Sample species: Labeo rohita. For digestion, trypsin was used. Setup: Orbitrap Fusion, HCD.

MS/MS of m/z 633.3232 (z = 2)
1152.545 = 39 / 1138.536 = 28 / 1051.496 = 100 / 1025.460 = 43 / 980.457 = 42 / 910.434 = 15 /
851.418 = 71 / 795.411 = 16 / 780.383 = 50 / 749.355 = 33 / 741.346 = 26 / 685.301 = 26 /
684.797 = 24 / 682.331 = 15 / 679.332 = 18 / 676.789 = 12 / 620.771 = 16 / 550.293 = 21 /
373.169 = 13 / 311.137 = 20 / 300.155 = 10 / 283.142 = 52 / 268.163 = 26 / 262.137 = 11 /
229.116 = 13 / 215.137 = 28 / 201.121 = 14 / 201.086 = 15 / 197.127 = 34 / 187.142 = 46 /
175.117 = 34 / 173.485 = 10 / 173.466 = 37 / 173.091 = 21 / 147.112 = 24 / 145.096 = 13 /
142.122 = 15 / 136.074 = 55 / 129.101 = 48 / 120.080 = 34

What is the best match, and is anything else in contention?
ITAEATEFIDR (99%)

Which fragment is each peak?
| m/z | ion |
|---|---|
| 120.080 | F immonium |
| 145.096 | internal TA-CO |
| 173.091 | internal TA |
| 175.117 | y1 |
| 187.142 | a2 |
| 197.127 | b2-H2O |
| 201.086 | internal AE |
| 201.121 | internal ID-CO |
| 215.137 | b2 |
| 229.116 | internal ID |
| 268.163 | b3-H2O |
| 373.169 | internal TAEA |
| 550.293 | y4 |
| 679.332 | y5 |
| 780.383 | y6 |
| 851.418 | y7 |
| 980.457 | y8 |
| 1051.496 | y9 |
| 1152.545 | y10 |
Likely also present: KLDDLYGTWR [z=2] - y6 795.411, y7 910.434, y8 1025.460, y9 1138.536